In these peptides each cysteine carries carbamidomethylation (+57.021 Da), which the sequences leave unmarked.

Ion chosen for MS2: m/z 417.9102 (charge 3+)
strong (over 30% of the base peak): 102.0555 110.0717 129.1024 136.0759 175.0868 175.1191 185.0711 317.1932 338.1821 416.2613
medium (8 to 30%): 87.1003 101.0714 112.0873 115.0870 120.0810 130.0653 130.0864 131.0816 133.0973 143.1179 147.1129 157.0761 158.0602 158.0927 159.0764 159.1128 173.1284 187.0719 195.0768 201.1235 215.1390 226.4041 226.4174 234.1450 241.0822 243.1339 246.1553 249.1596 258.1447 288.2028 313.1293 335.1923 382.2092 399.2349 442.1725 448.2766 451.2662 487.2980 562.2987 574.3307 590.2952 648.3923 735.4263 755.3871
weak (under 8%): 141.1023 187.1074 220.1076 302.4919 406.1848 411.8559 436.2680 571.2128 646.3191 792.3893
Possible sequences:
- KHGLLESAVAAR: confident
Modified residues: none; Elemental formula: C54H94N18O16; Precursor mass error: -0.6 ppm; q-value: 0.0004; From protein: Spectrin alpha chain, erythrocytic 1 (SPTA1, P02549); Position in protein: 728-739; Measured neutral mass: 1250.709 Da; Order taken from the database: K1-L4, L5-E6
Ion assignments: 102.0555 (Imm-E), 110.0717 (Imm-H), 112.0873 (Imm-R-NH3), 158.0927 (y1-NH3), 175.1191 (y1), 246.1553 (y2), 258.1447 (internal SAV), 317.1932 (y3), 399.2349 (y4-NH3), 416.2613 (y4), 436.2680 (b4), 487.2980 (y5), 574.3307 (y6)

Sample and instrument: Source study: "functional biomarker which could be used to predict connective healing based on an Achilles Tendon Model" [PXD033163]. The sample was sourced from Homo sapiens. Conditions of this sample: material: Achilles tendon biopsy; clinical group: acute Achilles tendon rupture; method: C18 nanoLC, Q Exactive HF, data-dependent HCD. The protease here was trypsin. The experiment used HCD for fragmentation.